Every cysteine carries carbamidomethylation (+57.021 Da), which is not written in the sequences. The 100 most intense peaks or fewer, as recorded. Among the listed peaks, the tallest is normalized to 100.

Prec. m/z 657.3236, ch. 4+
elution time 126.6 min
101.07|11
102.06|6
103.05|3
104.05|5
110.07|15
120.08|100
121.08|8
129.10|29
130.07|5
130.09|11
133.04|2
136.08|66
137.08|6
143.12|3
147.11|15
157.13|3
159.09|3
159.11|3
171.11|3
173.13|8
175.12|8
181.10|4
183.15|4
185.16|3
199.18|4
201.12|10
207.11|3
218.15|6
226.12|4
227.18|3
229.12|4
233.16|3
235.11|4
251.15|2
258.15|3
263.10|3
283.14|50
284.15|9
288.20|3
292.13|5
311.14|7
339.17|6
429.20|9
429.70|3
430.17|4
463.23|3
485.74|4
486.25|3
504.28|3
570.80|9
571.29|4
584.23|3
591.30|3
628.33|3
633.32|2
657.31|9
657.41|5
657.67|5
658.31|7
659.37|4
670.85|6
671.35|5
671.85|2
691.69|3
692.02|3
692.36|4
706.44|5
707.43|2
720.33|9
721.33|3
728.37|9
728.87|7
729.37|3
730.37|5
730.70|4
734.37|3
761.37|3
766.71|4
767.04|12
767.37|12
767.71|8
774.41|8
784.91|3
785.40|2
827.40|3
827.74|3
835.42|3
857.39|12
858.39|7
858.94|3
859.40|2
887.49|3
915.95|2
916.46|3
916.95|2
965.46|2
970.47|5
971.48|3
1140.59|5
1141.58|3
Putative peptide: FYQN[+0.9840]NKDFIDSLGLLHEQNMAK, 30%; alternatively FYQNN[+0.9840]KDFIDSLGLLHEQNMAK, 30%; alternatively FYQNNKDFIDSLGLLHEQNMAK as its M+1 isotope, 20%; alternatively FYQ[+0.9840]NNKDFIDSLGLLHEQNMAK, 15%
Neutral mass: 2625.265 Da
Interpreted peaks, taking the likeliest candidate: 101.07 Q immonium, 102.06 E immonium, 104.05 M immonium, 110.07 H immonium, 120.08 F immonium, 121.08 F immonium+i, 129.10 y1-H2O, 130.09 y1-NH3, 136.08 Y immonium, 137.08 Y immonium+i, 143.12 int LG-CO, 147.11 y1, 171.11 int LG, 199.18 int LL-CO, 201.12 y2-NH3, 218.15 y2, 227.18 int LL, 229.12 int ID, 235.11 int DF-CO, 251.15 int LH, 258.15 int SLG, 263.10 int DF, 283.14 a2, 284.15 a2+i, 292.13 int YQ, 311.14 b2, 429.20 y7²⁺, 429.70 y7²⁺+i, 463.23 y4, 485.74 y8²⁺, 486.25 y8²⁺+i, 570.80 y10²⁺, 571.29 y10²⁺+i, 591.30 y5, 670.85 y12²⁺, 671.35 y12²⁺+i, 671.85 y12²⁺+2i, 691.69 y18³⁺, 692.02 y18³⁺+i, 692.36 y18³⁺+2i, 720.33 y6, 721.33 y6+i, 728.37 y13²⁺, 728.87 y13²⁺+i, 729.37 y13²⁺+2i, 784.91 y14²⁺, 785.40 y14²⁺+i, 857.39 y7, 858.39 y7+i, 859.40 y7+2i, 915.95 y16²⁺, 970.47 y8, 971.48 y8+i, 1140.59 y10, 1141.58 y10+i

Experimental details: Organism(s): Homo sapiens. Sample details: strain: primary erythroid progenitor (CFU-E) cells; material: whole cell lysate; clinical group: healthy donor; treatment: unstimulated, growth factor deprived; method: label-free LC-MS/MS, Q Exactive. The proteins underwent trypsin digestion. Peptides were fragmented with HCD.